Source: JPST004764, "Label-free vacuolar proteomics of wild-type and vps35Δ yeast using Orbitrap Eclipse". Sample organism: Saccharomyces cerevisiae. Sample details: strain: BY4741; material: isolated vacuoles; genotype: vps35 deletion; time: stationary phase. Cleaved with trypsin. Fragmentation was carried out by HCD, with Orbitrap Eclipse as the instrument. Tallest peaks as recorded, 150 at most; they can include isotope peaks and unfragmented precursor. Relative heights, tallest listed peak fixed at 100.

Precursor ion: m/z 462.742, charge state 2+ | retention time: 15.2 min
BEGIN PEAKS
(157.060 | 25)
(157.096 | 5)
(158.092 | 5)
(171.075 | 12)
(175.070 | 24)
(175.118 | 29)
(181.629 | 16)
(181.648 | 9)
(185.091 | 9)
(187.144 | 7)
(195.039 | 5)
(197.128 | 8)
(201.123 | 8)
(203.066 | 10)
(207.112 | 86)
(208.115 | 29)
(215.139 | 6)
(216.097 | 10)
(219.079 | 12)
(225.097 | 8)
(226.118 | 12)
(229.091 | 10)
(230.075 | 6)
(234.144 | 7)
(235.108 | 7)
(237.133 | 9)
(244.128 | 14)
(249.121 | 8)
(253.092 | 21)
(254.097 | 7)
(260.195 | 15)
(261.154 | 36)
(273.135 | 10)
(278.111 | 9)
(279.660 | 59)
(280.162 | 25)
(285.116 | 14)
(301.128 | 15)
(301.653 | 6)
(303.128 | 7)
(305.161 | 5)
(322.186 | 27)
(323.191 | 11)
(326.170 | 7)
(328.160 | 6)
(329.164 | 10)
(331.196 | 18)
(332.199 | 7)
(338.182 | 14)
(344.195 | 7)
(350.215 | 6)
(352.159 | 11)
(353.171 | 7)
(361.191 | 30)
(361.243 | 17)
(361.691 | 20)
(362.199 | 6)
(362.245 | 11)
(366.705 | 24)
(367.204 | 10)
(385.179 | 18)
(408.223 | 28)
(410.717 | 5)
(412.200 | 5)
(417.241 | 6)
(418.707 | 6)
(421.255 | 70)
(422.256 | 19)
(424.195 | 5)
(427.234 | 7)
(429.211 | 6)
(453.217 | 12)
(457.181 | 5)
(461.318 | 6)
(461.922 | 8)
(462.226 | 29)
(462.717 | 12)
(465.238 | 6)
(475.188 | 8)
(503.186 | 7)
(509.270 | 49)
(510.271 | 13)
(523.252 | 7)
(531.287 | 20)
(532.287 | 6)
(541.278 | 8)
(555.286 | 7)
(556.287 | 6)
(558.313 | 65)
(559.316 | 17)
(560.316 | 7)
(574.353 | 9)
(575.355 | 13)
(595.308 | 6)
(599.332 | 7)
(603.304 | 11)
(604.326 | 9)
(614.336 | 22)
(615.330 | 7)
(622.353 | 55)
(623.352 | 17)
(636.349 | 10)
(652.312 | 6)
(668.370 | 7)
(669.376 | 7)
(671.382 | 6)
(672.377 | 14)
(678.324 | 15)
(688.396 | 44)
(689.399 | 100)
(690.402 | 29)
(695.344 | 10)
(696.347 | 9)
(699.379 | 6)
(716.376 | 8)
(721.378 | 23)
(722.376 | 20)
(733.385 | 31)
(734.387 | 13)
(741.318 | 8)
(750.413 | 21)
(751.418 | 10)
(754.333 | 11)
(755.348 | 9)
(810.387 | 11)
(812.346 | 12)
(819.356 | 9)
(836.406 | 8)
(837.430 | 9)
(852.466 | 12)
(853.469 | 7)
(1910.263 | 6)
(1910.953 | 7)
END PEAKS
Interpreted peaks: 261.154 -> y2 +NK, 408.223 -> y3 +F, 509.270 -> y4 +T, 622.353 -> y5 +L, 750.413 -> y6 +Q, 175.070 -> b2 +SS, 303.128 -> b3 +Q, 244.128 -> y2-17, 733.385 -> y6-17, 366.705 -> y6-18(2+), 157.060 -> b2-18, 285.116 -> b3-18, 367.204 -> y6-18(2+) iso1, 510.271 -> y4 iso1, 623.352 -> y5 iso1, 734.387 -> y6-17 iso1, 751.418 -> y6 iso1
Best hit: SSQLTFNK [confident]
Molecular formula: C40H65N11O14; Monoisotopic mass: 923.4712 Da; Matched intensity: 20%; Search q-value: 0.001; Protein: Nicotinate phosphoribosyltransferase (NPT1, P39683)
Another precursor seems to contribute: SDYHVFR (2+, m/z 462.22): 175.118 -> y1, 203.066 -> b2, 322.186 -> y2, 421.255 -> y3, 503.186 -> b4, 558.313 -> y4, 721.378 -> y5, 836.406 -> y6